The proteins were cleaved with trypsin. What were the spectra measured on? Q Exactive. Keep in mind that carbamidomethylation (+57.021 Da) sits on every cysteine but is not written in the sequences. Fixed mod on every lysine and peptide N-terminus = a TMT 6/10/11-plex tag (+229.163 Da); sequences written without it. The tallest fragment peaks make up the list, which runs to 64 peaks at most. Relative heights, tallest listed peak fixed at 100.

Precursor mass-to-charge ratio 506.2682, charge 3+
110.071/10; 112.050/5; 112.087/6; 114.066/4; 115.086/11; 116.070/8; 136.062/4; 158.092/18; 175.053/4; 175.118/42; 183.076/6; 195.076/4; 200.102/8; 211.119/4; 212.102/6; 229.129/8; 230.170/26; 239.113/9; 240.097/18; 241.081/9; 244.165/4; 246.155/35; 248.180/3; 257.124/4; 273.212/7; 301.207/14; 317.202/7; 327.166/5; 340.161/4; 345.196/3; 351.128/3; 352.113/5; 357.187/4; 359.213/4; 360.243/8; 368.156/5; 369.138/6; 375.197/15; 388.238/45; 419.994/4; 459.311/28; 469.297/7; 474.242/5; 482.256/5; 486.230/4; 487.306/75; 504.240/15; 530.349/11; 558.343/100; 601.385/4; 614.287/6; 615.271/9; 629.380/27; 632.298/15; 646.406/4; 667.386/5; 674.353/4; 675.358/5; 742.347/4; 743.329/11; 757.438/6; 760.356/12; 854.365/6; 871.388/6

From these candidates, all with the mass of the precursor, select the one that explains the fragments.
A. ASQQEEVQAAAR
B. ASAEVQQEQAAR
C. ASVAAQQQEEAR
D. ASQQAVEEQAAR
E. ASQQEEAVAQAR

C, i.e. ASVAAQQQEEAR. The b and y ion matches total 4 for A, 4 for B, 12 for C, 4 for D and 4 for E.

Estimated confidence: 0.99
Explained peaks: y1+ = 175.118; y2+ = 246.155; y3+ = 375.197; y4+ = 504.240; y5+ = 632.298; y6+ = 760.356; b1+ = 301.207; b2+ = 388.238; b3+ = 487.306; b4+ = 558.343; b5+ = 629.380; b6+ = 757.438; y1-NH3+ = 158.092; y2-NH3+ = 229.129; y3-H2O+ = 357.187; y4-H2O+ = 486.230; y5-H2O+ = 614.287; y5-NH3+ = 615.271; y6-H2O+ = 742.347; y6-NH3+ = 743.329; y7-NH3+ = 871.388; b3-H2O+ = 469.297; a1+ = 273.212; a2+ = 360.243; a3+ = 459.311; a4+ = 530.349; a5+ = 601.385; int AQ = 200.102; int QQ = 257.124; imm R-NH3 = 112.087; tag ion = 230.170